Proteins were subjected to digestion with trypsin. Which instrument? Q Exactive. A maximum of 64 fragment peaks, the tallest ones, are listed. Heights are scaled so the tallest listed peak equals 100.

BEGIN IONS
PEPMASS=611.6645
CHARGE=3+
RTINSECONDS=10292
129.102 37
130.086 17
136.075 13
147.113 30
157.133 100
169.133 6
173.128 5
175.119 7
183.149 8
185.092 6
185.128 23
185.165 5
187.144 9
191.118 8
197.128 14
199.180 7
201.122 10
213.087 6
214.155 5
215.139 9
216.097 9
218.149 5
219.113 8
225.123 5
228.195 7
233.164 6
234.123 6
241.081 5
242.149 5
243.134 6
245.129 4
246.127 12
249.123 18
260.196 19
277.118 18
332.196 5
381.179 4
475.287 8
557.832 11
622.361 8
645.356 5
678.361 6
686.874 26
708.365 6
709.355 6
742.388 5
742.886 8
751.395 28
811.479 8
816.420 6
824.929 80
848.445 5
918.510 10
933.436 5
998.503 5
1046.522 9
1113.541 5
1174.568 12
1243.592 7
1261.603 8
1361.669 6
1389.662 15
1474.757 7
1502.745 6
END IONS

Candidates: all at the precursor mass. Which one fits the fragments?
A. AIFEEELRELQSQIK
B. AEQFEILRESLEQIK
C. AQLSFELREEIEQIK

A. The number of matched b and y ions is 9 for A, 2 for B and 2 for C.

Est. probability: 0.99
Annotation:
129.10	y1-H2O
130.09	y1-NH3
147.11	y1
157.13	a2
185.13	b2
214.16	internal LQ-CO
215.14	internal EL-CO
216.10	internal QS
225.12	internal EL-H2O
242.15	internal LQ
243.13	internal EL
249.12	internal FE-CO
260.20	y2
277.12	internal FE
332.20	b3
475.29	y4
557.83	y9++
678.36	y11-NH3++
686.87	y11++
742.39	y12-H2O++
742.89	y12-NH3++
751.40	y12++
816.42	y13-NH3++
824.93	y13++